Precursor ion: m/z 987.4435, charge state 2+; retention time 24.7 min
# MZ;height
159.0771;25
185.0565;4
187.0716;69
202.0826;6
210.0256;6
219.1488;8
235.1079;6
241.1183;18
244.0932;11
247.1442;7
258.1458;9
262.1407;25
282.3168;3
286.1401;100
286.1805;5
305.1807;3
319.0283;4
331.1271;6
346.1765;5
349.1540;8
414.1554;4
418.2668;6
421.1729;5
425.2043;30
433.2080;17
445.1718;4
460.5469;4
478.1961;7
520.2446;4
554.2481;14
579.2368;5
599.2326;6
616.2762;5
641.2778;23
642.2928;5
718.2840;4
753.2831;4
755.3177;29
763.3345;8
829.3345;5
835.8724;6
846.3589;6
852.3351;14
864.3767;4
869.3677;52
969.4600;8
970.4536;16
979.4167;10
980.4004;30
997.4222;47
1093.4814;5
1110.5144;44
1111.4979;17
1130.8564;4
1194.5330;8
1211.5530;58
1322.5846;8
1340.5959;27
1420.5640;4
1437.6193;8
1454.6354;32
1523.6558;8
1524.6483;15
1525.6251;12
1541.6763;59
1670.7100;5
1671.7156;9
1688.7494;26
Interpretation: DAVFSNETLQNNSEYDK
Reliability: confident
Mods: none
Chemical formula: C83H124N22O34
Backbone bonds with an ion: 14 of 16
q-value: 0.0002
Fragment annotation:
  262.1407 y2 +DK
  425.2043 y3 +Y
  554.2481 y4 +E
  641.2778 y5 +S
  755.3177 y6 +N
  869.3677 y7 +N
  997.4222 y8 +Q
  1110.5144 y9 +L
  1211.5530 y10 +T
  1340.5959 y11 +E
  1454.6354 y12 +N
  1541.6763 y13 +S
  1688.7494 y14 +F
  187.0716 b2 +DA
  286.1401 b3 +V
  433.2080 b4 +F
  520.2446 b5 +S
  763.3345 b7 +NE
  864.3767 b8 +T
  852.3351 y7-NH3
  979.4167 y8-H2O
  980.4004 y8-NH3
  1093.4814 y9-NH3
  1194.5330 y10-NH3
  1322.5846 y11-H2O
  1437.6193 y12-NH3
  1523.6558 y13-H2O
  1524.6483 y13-NH3
  1670.7100 y14-H2O
  1671.7156 y14-NH3
  835.8724 y14-H2O^2
  616.2762 b6-H2O
  846.3589 b8-H2O
  159.0771 a2
  258.1458 a3
  202.0826 internal-SN
  219.1488 internal-VF-CO
  235.1079 internal-FS
  244.0932 internal-NE
  247.1442 internal-VF
  331.1271 internal-SNE
  349.1540 internal-FSN
  445.1718 internal-NNSE
  478.1961 internal-FSNE

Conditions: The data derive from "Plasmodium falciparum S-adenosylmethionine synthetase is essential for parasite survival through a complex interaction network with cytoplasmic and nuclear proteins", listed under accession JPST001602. Protease: trypsin. MS2 fragmentation method: HCD.